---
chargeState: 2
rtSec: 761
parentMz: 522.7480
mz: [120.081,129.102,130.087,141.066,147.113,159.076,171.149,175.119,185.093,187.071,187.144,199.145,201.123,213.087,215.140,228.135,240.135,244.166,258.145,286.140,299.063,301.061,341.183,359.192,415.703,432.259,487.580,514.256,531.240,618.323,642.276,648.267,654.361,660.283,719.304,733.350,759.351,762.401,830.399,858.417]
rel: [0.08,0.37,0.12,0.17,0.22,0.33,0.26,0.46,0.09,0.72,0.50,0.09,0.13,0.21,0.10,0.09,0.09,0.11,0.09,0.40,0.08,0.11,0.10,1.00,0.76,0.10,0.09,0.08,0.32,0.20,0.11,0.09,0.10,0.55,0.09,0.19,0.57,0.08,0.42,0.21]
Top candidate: GEVVEGDPDK (99%)
PTMs: none
Formula: C43H69N11O19
Matched intensity: 58%
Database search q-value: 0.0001
Source protein: Mitochondrial import inner membrane translocase subunit TIM44 (TIMM44, O43615)
Protein's organism: Homo sapiens
Precursor neutral mass: 1043.481 Da
Stretches of unproven order: G1-E2, G6-D7, P8-D9
Assignments:
mz,ion
359.192,y3+
187.071,b2+
759.351,y7+
660.283,y6+
286.140,b3+
129.102,y1-H2O+
159.076,a2+
531.240,y5+
171.149,int. VV-CO
147.113,y1+
213.087,int. DP
858.417,y8+
130.087,y1-NH3+
642.276,y6-H2O+
341.183,y3-H2O+
199.145,int. VV
258.145,a3+
185.093,int. DP-CO

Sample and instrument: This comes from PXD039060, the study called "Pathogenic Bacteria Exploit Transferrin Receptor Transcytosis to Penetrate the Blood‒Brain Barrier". Origin (species): Homo sapiens. Sample conditions: strain: HBMEC (human brain microvascular endothelial cells). Protease: trypsin. Measured on Q Exactive HF (HCD).